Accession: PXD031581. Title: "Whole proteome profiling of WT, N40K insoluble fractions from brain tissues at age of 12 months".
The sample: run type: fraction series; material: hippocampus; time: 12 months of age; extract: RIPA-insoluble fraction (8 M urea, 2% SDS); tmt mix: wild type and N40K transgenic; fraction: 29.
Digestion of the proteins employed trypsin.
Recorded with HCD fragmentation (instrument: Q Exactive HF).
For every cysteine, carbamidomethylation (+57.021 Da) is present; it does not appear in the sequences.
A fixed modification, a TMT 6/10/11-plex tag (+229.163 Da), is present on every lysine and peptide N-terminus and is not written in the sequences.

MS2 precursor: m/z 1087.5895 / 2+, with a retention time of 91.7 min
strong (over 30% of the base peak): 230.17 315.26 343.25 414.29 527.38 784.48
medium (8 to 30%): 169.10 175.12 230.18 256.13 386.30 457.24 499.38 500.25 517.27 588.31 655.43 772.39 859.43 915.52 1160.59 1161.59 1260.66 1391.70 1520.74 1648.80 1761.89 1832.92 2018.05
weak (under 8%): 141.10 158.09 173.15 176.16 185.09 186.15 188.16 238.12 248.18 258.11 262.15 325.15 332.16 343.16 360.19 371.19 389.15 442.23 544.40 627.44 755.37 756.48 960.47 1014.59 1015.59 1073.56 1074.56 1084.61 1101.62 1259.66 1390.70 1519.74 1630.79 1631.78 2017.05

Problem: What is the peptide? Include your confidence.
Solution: LAIQEMVSLTSPSAPASSR (99%)

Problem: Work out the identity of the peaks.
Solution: 141.10 -> AP-CO internal | 158.09 -> y1-NH3 | 169.10 -> AP internal | 175.12 -> y1 | 185.09 -> SP internal | 230.17 -> whole tag | 238.12 -> PSA-H2O internal | 256.13 -> PSA internal | 258.11 -> QE internal | 262.15 -> y2 | 315.26 -> a1 | 332.16 -> y3-NH3 | 343.16 -> SPSA internal | 343.25 -> b1 | 371.19 -> IQE internal | 386.30 -> a2 | 389.15 -> QEM internal | 414.29 -> b2 | 442.23 -> AIQE internal | 499.38 -> a3 | 500.25 -> y5-NH3 | 517.27 -> y5 | 527.38 -> b3 | 588.31 -> y6 | 627.44 -> a4 | 655.43 -> b4 | 755.37 -> y8-NH3 | 756.48 -> a5 | 772.39 -> y8 | 784.48 -> b5 | 859.43 -> y9 | 915.52 -> b6 | 960.47 -> y10 | 1014.59 -> b7 | 1015.59 -> b7 13C | 1073.56 -> y11 | 1074.56 -> y11 13C | 1101.62 -> b8 | 1160.59 -> y12 | 1161.59 -> y12 13C | 1259.66 -> y13 | 1260.66 -> y13 13C | 1390.70 -> y14 | 1519.74 -> y15 | 1630.79 -> y16-NH3 | 1631.78 -> y16-NH3 13C

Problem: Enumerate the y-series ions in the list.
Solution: y1, y2, y5, y6, y8, y9, y10, y11, y12, y13, y14 and y15.

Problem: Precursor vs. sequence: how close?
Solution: The theoretical value, m/z 1087.5881, yields a relative error of +1.3 ppm.